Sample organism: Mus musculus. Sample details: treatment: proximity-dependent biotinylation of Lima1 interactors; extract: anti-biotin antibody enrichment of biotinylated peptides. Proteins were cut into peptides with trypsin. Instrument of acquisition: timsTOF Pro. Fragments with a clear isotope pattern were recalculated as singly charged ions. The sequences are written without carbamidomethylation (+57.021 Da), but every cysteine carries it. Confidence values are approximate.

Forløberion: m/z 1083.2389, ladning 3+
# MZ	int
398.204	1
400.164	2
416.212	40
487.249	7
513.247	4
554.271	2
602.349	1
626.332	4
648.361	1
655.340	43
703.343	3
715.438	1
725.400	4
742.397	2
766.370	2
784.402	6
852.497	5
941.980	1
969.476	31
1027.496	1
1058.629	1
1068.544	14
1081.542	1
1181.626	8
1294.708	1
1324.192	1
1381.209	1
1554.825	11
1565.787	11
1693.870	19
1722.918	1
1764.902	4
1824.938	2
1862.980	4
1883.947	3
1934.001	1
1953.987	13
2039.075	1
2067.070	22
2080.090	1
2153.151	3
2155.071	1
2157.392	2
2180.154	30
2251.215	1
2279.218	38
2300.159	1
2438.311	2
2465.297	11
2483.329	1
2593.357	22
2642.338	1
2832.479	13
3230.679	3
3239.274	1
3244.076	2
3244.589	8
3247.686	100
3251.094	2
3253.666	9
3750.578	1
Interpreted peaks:
m/z 416.212: y4
m/z 487.249: y5 +A
m/z 655.340: y7 +PA
m/z 969.476: y9 +WQ
m/z 1068.544: y10 +V
m/z 1181.626: y11 +L
m/z 1294.708: y12 +L
m/z 1693.870: y16
m/z 1764.902: y17 +A
m/z 602.349: b5
m/z 715.438: b6 +L
m/z 852.497: b7 +H
m/z 742.397: b14^2+
m/z 1554.825: b15 +A
m/z 1722.918: b17 +PA
m/z 941.980: b18^2+ +C
m/z 1953.987: b19 +A
m/z 2067.070: b20 +L
m/z 2180.154: b21 +L
m/z 2279.218: b22 +V
m/z 2465.297: b23 +W
m/z 2593.357: b24 +Q
m/z 2832.479: b27 +PAA
m/z 398.204: y4-18
m/z 766.370: y8-17
m/z 2039.075: a20
m/z 2251.215: a22
m/z 3247.686: p
m/z 400.164: APAC internal
m/z 513.247: PACAL internal
m/z 626.332: PACALL internal
Putative IDs:
1. LELFVLHPPPGDPAAPACALLVWQPAAPGDK (very strong)
Calculated monoisotopic mass: 3246.6900 Da | Matched intensity: 85% | Bonds covered: 15 of 30 | From protein: Microtubule-associated protein 1S (Map1s, Q8C052) | Protein positions: 386-416 | Organism: Mus musculus | Residues whose order the peaks leave open: L1-V5, P8-A14, P16-A17, P25-A26, P28-K31